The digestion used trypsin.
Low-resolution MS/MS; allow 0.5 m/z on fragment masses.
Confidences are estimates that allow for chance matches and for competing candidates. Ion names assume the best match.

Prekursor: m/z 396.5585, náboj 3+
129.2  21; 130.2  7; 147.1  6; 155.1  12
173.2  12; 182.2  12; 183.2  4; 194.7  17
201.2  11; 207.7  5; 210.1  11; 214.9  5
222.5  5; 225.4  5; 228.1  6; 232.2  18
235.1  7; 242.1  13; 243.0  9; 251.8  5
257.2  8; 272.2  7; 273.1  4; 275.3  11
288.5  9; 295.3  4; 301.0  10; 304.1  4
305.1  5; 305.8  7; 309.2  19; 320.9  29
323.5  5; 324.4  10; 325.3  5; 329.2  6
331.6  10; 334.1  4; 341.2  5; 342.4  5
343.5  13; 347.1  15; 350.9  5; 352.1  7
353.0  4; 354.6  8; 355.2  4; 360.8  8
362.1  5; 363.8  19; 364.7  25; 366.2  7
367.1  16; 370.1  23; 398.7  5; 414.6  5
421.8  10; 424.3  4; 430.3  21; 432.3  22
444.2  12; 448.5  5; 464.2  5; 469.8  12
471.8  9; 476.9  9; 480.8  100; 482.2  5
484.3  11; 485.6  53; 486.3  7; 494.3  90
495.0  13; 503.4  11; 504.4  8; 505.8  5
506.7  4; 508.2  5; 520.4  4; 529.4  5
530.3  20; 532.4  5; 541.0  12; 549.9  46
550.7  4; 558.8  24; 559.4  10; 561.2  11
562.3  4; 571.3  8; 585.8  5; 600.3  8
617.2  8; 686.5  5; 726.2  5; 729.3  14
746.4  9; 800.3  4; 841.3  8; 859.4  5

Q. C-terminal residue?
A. K, that is, lysine.

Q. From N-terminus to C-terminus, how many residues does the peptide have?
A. 10 amino acid residues.

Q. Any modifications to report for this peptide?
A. None.

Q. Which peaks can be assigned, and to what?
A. 147.1 -> y1; 194.7 -> y3²⁺; 201.2 -> b2; 275.3 -> y2; 309.2 -> y5²⁺; 329.2 -> b3; 343.5 -> b6²⁺; 430.3 -> y7²⁺; 494.3 -> y8²⁺; 503.4 -> y4; 549.9 -> y9-H2O²⁺; 558.8 -> y9²⁺; 571.3 -> b5; 617.2 -> y5; 746.4 -> y6; 800.3 -> b7; 859.4 -> y7

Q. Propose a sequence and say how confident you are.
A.
1. AEKLENDLKK (prob. 0.99)

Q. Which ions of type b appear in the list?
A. b2, b3, b5, b6 and b7.

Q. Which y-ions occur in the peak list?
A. y1, y2, y3, y4, y5, y6, y7, y8 and y9.